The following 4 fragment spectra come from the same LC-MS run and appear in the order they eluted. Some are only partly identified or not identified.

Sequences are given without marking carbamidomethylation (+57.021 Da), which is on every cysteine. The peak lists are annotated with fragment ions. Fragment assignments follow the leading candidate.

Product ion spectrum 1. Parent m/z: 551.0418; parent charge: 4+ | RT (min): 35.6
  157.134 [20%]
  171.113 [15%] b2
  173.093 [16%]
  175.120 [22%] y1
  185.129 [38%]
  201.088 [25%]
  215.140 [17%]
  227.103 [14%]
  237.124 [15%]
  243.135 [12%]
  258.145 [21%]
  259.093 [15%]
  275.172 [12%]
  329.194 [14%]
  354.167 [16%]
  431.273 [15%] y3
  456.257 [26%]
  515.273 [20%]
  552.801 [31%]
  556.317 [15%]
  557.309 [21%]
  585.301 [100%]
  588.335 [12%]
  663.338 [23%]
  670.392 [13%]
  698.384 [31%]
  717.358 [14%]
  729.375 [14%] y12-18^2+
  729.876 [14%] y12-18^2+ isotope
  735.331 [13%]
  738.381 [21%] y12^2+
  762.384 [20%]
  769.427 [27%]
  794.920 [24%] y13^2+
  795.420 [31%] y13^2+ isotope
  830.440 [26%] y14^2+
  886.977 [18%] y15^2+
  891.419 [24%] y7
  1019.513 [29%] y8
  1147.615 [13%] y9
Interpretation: VAEELALEQAKKESEDQKR, almost certain
PTMs: none
Bond coverage: 10 of 18
Neutral mass: 2200.138 Da

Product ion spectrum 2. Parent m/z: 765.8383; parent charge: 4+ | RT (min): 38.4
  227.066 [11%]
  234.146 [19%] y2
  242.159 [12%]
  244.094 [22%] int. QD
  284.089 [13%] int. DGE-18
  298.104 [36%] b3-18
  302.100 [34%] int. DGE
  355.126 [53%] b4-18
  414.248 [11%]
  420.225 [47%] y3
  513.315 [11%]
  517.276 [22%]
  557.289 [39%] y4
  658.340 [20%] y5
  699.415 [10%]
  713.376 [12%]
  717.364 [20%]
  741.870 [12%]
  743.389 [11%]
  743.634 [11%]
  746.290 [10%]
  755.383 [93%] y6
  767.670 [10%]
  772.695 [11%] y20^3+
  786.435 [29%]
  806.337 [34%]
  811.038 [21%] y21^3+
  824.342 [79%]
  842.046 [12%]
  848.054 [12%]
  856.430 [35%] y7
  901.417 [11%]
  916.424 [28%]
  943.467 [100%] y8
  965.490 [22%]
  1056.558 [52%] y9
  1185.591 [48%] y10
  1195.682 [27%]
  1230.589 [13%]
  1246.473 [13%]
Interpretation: EADGEQDEEEKDDGEAKEISTPTHWSK, highly likely
PTMs: none
Bond coverage: 11 of 26
Neutral mass: 3059.324 Da

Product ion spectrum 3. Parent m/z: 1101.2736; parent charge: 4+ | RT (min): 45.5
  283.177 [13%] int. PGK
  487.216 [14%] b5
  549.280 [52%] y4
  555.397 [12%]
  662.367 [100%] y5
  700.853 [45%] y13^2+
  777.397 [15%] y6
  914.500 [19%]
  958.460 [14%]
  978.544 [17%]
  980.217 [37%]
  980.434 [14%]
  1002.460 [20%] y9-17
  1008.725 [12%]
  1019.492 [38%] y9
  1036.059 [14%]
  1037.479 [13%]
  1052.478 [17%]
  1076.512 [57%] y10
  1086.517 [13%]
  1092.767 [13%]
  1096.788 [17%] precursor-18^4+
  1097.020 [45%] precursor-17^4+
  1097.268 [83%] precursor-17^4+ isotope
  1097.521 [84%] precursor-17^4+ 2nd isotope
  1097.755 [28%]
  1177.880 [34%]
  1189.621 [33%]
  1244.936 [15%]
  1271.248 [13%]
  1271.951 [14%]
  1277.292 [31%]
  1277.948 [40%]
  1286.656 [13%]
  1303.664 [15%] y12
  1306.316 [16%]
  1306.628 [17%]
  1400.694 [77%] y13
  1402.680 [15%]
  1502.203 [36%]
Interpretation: NGSLDSPGKQDTEEDEEEDEKDKGKLKPNLGNGADLPNYR, about even
Neutral mass: 4401.065 Da

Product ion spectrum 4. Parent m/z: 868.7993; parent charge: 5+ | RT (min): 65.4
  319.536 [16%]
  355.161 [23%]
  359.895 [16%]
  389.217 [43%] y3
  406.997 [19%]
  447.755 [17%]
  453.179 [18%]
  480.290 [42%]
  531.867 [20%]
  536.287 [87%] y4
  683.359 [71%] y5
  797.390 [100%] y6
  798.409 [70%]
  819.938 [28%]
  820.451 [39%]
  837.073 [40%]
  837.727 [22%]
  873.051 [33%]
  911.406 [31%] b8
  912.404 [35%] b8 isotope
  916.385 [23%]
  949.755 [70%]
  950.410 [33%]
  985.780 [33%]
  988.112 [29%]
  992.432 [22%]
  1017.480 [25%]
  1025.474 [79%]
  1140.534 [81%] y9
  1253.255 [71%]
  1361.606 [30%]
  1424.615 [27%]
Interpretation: EVEPEPTEDKDLEADEEDTRKKDASDDLDDLNFFNQK, about even
Neutral mass: 4338.960 Da

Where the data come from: Sample species: Homo sapiens. The study compares the global phosphoproteomes of two patient-matched colon cancer cell lines, SW480 (primary tumour) and SW620 (lymph node metastasis), to find constitutive signalling changes linked to metastasis. Three replicate samples (A, B, C) were fractionated and enriched for phosphopeptides by IMAC or TiO2, with non-enriched peptide runs also acquired. Sample conditions: material: cultured colon cancer cells; method: Q Exactive LC-MS/MS. Enzymatic digestion was performed using trypsin. The data were collected using HCD fragmentation.